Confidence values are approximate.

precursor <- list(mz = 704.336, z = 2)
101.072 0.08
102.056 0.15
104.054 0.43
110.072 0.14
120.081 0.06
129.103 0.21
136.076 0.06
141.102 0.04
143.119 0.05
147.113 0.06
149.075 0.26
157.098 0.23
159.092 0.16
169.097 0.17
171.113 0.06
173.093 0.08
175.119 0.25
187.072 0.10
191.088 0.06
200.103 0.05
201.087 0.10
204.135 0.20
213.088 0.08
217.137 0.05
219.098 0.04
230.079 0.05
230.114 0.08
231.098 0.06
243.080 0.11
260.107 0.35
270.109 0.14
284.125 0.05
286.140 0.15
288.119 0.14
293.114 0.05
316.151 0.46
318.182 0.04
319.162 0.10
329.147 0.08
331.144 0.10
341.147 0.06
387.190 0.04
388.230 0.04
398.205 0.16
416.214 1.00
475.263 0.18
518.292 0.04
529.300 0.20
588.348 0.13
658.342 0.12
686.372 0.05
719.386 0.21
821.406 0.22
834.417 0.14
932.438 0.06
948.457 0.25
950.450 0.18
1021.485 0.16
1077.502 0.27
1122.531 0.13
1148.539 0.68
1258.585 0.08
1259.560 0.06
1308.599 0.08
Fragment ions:
imm. E	102.056
a2+	129.103
imm. Y	136.076
y1+	147.113
b2+	157.098
y2+	204.135
internal-PN(deam)G	270.109
b3+	286.140
internal-GET	288.119
y3+	319.162
b4+	387.190
y4-H2O+	398.205
y4+	416.214
y5+	529.300
y6+	658.342
y7+	821.406
y8-H2O+	932.438
y8+	950.450
y9+	1021.485
y10+	1122.531
y12+	1308.599
Hits: {"VGETAEYELPN(deam)GK": "high"}
Monoisotopic mass: 1406.6565 Da; Explained intensity: 39%; Cleavages seen: 12 of 12; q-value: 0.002

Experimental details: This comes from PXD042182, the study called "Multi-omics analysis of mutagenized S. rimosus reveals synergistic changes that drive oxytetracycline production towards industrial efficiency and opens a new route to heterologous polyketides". Taxon: Streptomyces rimosus subsp. rimosus. Cleavage enzyme: trypsin. The experiment used Q Exactive HF as its mass spectrometer. The software merged each recognised isotope cluster into one peak at charge 1.